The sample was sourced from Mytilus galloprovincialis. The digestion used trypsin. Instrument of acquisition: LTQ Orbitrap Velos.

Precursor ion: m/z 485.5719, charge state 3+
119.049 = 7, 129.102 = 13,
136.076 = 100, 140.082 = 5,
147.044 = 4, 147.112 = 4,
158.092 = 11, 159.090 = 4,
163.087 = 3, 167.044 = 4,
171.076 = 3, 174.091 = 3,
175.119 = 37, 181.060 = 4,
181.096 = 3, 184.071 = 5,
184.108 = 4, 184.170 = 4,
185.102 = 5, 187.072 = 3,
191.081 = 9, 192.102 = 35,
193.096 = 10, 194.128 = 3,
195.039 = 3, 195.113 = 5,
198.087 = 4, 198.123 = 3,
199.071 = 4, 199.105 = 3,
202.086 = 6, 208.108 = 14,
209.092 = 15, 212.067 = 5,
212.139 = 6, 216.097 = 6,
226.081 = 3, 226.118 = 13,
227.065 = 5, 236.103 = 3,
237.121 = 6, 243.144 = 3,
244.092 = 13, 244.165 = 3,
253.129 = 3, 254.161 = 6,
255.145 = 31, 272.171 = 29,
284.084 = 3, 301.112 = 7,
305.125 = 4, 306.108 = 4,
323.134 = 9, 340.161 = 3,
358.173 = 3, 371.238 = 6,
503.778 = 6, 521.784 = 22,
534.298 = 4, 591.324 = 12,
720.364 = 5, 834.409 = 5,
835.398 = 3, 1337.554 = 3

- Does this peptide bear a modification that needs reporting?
  None.

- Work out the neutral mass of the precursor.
  A neutral mass of 1453.694 Da follows from (m/z − 1.00728) × 3.

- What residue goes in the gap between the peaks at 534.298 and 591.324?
  The residue matching the gap of 57.026 is glycine (G), residue mass 57.021.

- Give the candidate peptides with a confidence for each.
  1. YTNNKNEGYVPR: 99%

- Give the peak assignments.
  imm Y 136.076, y1-NH3+ 158.092, y1+ 175.119, int EG 187.072, int TN-H2O 198.087, int TN 216.097, int NE-H2O 226.081, a2+ 237.121, int NK 243.144, int NE 244.092, y2-H2O+ 254.161, y2-NH3+ 255.145, y2+ 272.171, int NEG 301.112, y3+ 371.238, y4+ 534.298, y5+ 591.324, y6+ 720.364, y7+ 834.409

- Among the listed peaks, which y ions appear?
  y1, y2, y3, y4, y5, y6 and y7.

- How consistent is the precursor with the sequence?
  The calculated m/z comes out at 485.5723, for an error of -0.8 ppm.